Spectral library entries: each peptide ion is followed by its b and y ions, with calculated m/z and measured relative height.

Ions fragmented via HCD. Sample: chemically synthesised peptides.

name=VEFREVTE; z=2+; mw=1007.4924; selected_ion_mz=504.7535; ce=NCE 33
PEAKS
148.060 : 0.40 = y1
229.118 : 0.23 = b2
249.108 : 0.33 = y2
331.169 : 0.02 = b5 2+
380.703 : 0.01 = b6 2+
532.288 : 0.12 = b4
633.320 : 0.26 = y5
661.330 : 0.35 = b5
760.399 : 0.36 = b6
780.389 : 1.00 = y6
861.446 : 0.12 = b7
909.431 : 0.51 = y7

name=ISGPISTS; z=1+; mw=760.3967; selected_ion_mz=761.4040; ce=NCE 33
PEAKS
201.123 : 0.05 = b2
258.145 : 0.07 = b3
294.130 : 0.07 = y3
355.198 : 1.00 = b4
468.282 : 0.18 = b5
504.266 : 0.34 = y5
555.314 : 0.05 = b6
561.288 : 0.23 = y6
648.320 : 0.05 = y7

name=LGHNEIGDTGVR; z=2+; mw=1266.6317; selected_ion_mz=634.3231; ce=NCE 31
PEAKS
175.119 : 0.08 = y1
308.172 : 0.36 = b3
331.209 : 0.03 = y3
422.215 : 0.11 = b4
432.257 : 0.49 = y4
547.283 : 0.04 = y5
549.270 : 1.00 = y10 2+
551.257 : 0.21 = b5
577.781 : 0.30 = y11 2+
604.305 : 0.43 = y6
664.341 : 0.09 = b6
717.389 : 0.36 = y7
721.363 : 0.01 = b7
836.390 : 0.07 = b8
846.432 : 0.36 = y8
960.474 : 0.76 = y9
994.459 : 0.02 = b10
1154.555 : 0.02 = y11

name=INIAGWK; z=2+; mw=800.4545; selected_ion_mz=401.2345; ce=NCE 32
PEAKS
147.113 : 0.44 = y1
228.134 : 0.79 = b2
333.192 : 0.28 = y2
341.218 : 0.05 = b3
390.214 : 0.63 = y3
461.251 : 0.93 = y4
574.335 : 0.77 = y5
688.378 : 1.00 = y6

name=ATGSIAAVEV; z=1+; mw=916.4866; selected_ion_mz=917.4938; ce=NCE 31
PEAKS
247.129 : 0.36 = y2
317.146 : 0.73 = b4
430.230 : 0.64 = b5
501.267 : 0.75 = b6
572.304 : 1.00 = b7
671.372 : 0.80 = b8

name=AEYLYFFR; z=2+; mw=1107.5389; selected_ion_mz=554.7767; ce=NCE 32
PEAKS
175.119 : 0.11 = y1
201.087 : 0.44 = b2
322.187 : 0.07 = y2
364.150 : 0.21 = b3
469.256 : 0.27 = y3
477.234 : 0.02 = b4
632.319 : 1.00 = y4
745.403 : 0.57 = y5
908.466 : 0.77 = y6
1037.509 : 0.03 = y7

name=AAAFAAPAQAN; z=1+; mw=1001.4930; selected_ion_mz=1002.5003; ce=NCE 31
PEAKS
133.061 : 0.04 = y1
143.081 : 0.02 = b2
214.119 : 0.06 = b3
332.156 : 0.11 = y3
361.187 : 0.17 = b4
403.194 : 0.02 = y4
432.224 : 0.30 = b5
500.246 : 1.00 = y5
503.261 : 0.16 = b6
571.283 : 0.16 = y6
600.314 : 0.03 = b7
671.351 : 0.02 = b8
799.410 : 0.04 = b9
870.447 : 0.02 = b10

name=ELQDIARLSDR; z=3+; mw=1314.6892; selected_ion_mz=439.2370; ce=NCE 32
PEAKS
175.119 : 0.76 = y1
243.134 : 0.02 = b2
290.146 : 0.05 = y2
323.685 : 0.09 = y5 2+
359.204 : 0.52 = y6 2+
377.178 : 0.10 = y3
415.746 : 0.73 = y7 2+
473.259 : 1.00 = y8 2+
490.262 : 0.13 = y4
537.289 : 0.87 = y9 2+
593.831 : 0.09 = y10 2+
717.400 : 0.01 = y6
945.511 : 0.01 = y8

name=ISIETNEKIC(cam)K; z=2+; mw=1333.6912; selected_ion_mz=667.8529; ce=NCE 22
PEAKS
147.113 : 0.12 = y1
201.123 : 0.24 = b2
307.143 : 0.30 = y2
314.207 : 0.04 = b3
420.228 : 0.14 = y3
443.250 : 0.15 = b4
446.731 : 0.03 = y7 2+
511.253 : 0.16 = y8 2+
544.298 : 0.01 = b5
548.323 : 0.14 = y4
567.795 : 1.00 = y9 2+
594.800 : 0.03 = b10 2+
611.311 : 0.97 = y10 2+
677.365 : 0.08 = y5
787.383 : 0.07 = b7
791.408 : 0.19 = y6
892.456 : 0.42 = y7
915.478 : 0.07 = b8
1021.498 : 0.41 = y8
1028.562 : 0.18 = b9
1134.582 : 0.16 = y9
1188.593 : 0.15 = b10
1221.614 : 0.08 = y10

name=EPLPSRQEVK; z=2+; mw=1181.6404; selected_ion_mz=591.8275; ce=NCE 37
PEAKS
147.113 : 0.33 = y1
227.103 : 0.11 = b2
246.181 : 0.21 = y2
340.187 : 0.02 = b3
422.238 : 0.25 = y7 2+
478.780 : 0.04 = y8 2+
503.282 : 0.02 = y4
527.306 : 0.06 = y9 2+
659.383 : 0.02 = y5
746.416 : 0.09 = y6
808.431 : 0.06 = b7
843.468 : 1.00 = y7
937.474 : 0.10 = b8
956.552 : 0.15 = y8
1036.542 : 0.04 = b9
1053.605 : 0.02 = y9